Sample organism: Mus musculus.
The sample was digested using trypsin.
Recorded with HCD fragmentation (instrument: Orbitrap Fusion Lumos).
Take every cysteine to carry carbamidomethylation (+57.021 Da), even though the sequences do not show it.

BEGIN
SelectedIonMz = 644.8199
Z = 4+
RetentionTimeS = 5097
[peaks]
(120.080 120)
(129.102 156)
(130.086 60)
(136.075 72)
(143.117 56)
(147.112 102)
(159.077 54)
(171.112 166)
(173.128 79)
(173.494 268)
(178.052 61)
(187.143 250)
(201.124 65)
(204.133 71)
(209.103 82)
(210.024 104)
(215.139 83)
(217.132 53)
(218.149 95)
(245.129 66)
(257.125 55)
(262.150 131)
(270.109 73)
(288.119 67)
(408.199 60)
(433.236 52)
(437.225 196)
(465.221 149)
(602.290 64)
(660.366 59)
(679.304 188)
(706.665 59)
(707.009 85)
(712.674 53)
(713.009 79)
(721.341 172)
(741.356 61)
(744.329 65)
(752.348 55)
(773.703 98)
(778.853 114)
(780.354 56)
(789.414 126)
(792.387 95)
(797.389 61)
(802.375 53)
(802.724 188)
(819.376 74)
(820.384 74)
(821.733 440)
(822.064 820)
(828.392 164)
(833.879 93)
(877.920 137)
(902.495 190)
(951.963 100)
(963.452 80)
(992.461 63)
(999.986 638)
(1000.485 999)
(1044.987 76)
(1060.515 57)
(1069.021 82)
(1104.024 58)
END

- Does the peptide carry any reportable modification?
  No.

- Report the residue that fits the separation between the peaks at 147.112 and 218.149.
  Taking the difference yields 71.037, in agreement with alanine (A), residue mass 71.037.

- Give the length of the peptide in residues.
  It has 23 residues.

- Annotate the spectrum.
  y1: 147.11
y2: 218.15
y12^2: 721.34
y13^2: 778.85
y14^2: 828.39
y15^2: 877.92
y17^2: 999.99
y18^3: 712.67
y19^2: 1104.02
y21^3: 802.72
y21^4: 602.29
y22^3: 821.73
b2: 171.11
y1-H2O: 129.10
y1-NH3: 130.09
y2-NH3: 201.12
y14-H2O^2: 819.38
a2: 143.12
int GAQ: 257.13
int AQAH: 408.20
immonium F: 120.08
immonium Y: 136.08
y18^3 isotope: 713.01
y22^3 isotope: 822.06
y17^2 isotope: 1000.49

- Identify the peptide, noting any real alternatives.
  - LGAQAHPFVVDCSQREEIYSAAK [99%]
Looks chimeric with: ASEVLENLTQGK/2 at m/z 644.84, with b2 159.08, y2 204.13, b3 288.12, y4 433.24, y6 660.37, y7 789.41, y8 902.50